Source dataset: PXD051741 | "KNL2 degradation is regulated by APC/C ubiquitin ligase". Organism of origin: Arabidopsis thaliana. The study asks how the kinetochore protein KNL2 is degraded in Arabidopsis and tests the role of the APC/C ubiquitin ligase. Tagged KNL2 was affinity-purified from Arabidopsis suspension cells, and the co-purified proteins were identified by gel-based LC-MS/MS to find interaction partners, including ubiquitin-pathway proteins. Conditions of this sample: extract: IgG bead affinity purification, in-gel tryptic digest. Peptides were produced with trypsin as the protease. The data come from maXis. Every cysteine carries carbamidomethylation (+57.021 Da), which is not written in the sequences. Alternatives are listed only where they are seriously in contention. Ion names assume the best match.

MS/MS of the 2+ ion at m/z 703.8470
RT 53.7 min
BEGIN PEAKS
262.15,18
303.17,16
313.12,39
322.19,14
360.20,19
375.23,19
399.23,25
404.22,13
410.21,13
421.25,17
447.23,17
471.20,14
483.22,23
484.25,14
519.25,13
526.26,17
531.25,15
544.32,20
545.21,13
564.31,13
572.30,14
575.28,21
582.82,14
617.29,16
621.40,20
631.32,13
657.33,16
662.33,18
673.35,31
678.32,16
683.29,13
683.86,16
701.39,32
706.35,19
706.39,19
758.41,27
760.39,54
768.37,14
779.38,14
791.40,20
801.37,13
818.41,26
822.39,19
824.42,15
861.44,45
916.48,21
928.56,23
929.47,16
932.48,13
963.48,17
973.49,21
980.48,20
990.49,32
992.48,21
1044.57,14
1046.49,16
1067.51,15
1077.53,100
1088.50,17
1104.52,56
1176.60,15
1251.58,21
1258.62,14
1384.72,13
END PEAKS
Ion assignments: b2 (303.17); y4 (360.20); y6 (544.32); y12-H2O++ (617.29); y7 (673.35); y8 (760.39); y9 (861.44); y10 (990.49); b10 (1104.52); y12 (1251.58)
Likeliest peptide: [+42.0106]-LFNETSEALGGAR
Confidence in the match: likely, 75%
Neutral mass: 1405.679 Da